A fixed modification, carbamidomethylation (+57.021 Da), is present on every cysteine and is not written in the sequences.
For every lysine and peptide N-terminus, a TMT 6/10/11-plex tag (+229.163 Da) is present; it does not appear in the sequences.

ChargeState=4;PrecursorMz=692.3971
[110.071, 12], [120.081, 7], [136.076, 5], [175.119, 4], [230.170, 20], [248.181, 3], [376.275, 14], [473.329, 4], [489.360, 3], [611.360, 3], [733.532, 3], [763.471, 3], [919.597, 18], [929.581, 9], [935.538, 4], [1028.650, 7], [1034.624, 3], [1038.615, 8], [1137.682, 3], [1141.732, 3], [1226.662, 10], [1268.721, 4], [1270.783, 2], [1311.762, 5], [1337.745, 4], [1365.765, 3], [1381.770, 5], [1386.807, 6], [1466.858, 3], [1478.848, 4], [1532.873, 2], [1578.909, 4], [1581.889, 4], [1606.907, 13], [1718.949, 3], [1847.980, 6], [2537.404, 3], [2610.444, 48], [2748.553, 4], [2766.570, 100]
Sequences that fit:
1. NVKEVLEDFAEDGEKK (0.99)
Modifications: only the fixed ones
Formula: C112[13C]16H208N24[15N]4O38
Calculated monoisotopic mass: 2765.5623 Da
Precursor mass error: -1.1 ppm
Explained intensity: 55%
Backbone bonds with an ion: 10 of 15
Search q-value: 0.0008
Species: Homo sapiens
Peak identities: [(120.081, "F immonium"), (230.170, "whole tag"), (376.275, "y1"), (733.532, "y2"), (919.597, "y4"), (929.581, "b4"), (1028.650, "b5"), (1034.624, "y5"), (1141.732, "b6"), (1270.783, "b7"), (1381.770, "y8"), (1532.873, "b9"), (1847.980, "b12"), (2766.570, "precursor")]

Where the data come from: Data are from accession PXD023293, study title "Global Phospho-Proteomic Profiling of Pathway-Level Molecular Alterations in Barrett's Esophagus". In terms of species, the sample is from Homo sapiens. The sample: material: esophageal biopsy; multiplexed: Barrett's esophagus, paired adjacent normal and non-Barrett's control biopsies. Digestion enzyme: trypsin. The mass spectrometer was Q Exactive HF-X. The peak lists were processed by MaxQuant, which moves fragments of known charge to their 1+ m/z.